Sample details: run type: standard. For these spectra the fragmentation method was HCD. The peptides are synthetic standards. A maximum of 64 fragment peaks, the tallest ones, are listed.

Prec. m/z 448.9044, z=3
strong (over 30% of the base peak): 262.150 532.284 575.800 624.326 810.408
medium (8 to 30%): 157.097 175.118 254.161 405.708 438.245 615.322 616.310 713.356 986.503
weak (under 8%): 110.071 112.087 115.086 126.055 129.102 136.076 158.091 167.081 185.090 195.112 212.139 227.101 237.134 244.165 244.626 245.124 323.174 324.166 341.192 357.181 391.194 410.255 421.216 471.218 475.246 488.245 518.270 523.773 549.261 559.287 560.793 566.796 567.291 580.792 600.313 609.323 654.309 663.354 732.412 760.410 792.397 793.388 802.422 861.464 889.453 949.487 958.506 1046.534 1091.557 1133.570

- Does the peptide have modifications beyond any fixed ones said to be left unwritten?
  Modifications to report: none.

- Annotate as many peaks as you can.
  112.087 imm R-NH3, 157.097 internal-PS-CO, 158.091 y1-NH3, 167.081 internal-PS-H2O, 175.118 y1, 185.090 internal-PS, 195.112 b2, 227.101 internal-PE, 244.626 y4^2, 245.124 y2-NH3, 254.161 internal-PR, 262.150 y2, 341.192 internal-SPR, 357.181 y7^2, 391.194 y3, 405.708 y8^2, 438.245 internal-PSPR, 471.218 y4-NH3, 475.246 y9-NH3^2, 488.245 y4, 518.270 b5-NH3, 523.773 y10-NH3^2, 532.284 y10^2, 549.261 internal-PPGAPE, 559.287 y5, 566.796 y11-H2O^2, 567.291 y11-NH3^2, 575.800 y11^2, 615.322 b6-NH3, 624.326 y12^2, 713.356 y7, 792.397 y8-H2O, 793.388 y8-NH3, 810.408 y8, 949.487 y9-NH3, 1046.534 y10-NH3, 1133.570 y11-NH3

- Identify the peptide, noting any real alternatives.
  PPSPRPPGAPESR
Assignment confidence: firm
Alternatives: -

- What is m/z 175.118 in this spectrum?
  That's y1 at m/z 175.118, in other words the last residue (R), charge 1+.